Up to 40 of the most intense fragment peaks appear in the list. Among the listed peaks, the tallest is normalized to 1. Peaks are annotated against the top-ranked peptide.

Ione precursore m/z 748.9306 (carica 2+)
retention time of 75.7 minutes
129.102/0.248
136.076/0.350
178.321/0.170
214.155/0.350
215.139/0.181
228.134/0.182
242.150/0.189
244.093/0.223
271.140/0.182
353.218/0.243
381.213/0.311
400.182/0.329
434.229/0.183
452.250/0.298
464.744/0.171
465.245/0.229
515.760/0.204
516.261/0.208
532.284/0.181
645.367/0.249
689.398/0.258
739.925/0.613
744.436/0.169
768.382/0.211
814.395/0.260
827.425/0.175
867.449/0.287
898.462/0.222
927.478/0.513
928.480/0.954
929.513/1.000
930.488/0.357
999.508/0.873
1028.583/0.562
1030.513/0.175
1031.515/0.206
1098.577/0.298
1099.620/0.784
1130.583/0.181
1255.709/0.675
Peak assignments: 532.284 y5+ | 645.367 y6+ | 744.436 y7+ | 929.513 y9+ | 1028.583 y10+ | 1099.620 y11+ | 1255.709 y13+ | 242.150 b2+ | 381.213 b4-NH3+ | 452.250 b5-NH3+ | 214.155 a2+ | 739.925 precursor-H2O++ | 228.134 GVA internal
Possible identities:
1. QIGVAVGQVITGQAR [99%]
Modifications: none
Chemical formula: C64H113N21O20
Calculated mass: 1495.8471 Da
Precursor error: -0.3 ppm
Explained intensity: 41%
Backbone bonds with an ion: 7 of 14
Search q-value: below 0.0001
Order not fixed by the main ion series: Q1-I2, G3-V4, G7-Q8, T11-R15

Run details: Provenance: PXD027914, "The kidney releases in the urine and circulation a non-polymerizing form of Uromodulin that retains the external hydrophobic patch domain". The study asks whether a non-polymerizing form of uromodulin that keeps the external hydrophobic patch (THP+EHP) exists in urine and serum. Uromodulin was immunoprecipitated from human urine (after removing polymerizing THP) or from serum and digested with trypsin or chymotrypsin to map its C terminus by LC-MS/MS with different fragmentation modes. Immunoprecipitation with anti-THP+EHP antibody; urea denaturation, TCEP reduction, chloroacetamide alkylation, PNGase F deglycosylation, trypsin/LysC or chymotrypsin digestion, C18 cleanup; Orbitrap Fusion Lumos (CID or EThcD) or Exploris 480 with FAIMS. Conditions of this sample: organism: Homo sapiens; method: Orbitrap Fusion Lumos, trypsin digest, EThcD. Proteins were subjected to digestion with trypsin. For these spectra the fragmentation method was HCD.